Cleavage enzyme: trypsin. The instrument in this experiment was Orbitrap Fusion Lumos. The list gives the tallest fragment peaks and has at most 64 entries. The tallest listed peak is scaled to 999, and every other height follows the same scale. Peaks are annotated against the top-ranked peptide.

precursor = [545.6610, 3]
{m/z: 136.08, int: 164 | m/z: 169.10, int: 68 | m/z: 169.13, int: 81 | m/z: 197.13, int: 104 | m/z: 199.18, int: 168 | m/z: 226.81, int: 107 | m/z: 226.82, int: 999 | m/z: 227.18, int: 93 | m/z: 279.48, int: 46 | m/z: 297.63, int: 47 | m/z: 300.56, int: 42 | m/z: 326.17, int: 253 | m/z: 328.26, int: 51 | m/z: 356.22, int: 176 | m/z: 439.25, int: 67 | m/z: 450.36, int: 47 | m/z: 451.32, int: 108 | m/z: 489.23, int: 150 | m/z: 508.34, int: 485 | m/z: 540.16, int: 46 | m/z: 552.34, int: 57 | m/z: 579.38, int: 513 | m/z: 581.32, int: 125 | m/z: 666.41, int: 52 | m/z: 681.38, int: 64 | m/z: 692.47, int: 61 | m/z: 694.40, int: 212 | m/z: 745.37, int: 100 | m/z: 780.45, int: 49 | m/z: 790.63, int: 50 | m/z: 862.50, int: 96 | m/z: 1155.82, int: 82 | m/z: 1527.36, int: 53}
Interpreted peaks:
451.32 → y(1)
508.34 → y(2)
579.38 → y(3)
692.47 → y(4)
227.18 → b(2)
356.22 → b(3)
552.34 → b(5)
780.45 → b(7)
199.18 → a(2)
326.17 → int(EVP)
439.25 → int(IEVP)
489.23 → int(PVEY)
136.08 → immonium Y
Possible sequences:
- LIEVPVEYIAGK[TMTpro]	confident
Mods: a TMTpro tag on K12
Elemental formula: C71[13C]7H128N14[15N]2O21
Calculated mass: 1633.9615 Da
Precursor mass error: -0.2 ppm
Intensity explained: 49%
Cleavages seen: 8 of 11
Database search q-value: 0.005
Observed mass: 1633.961 Da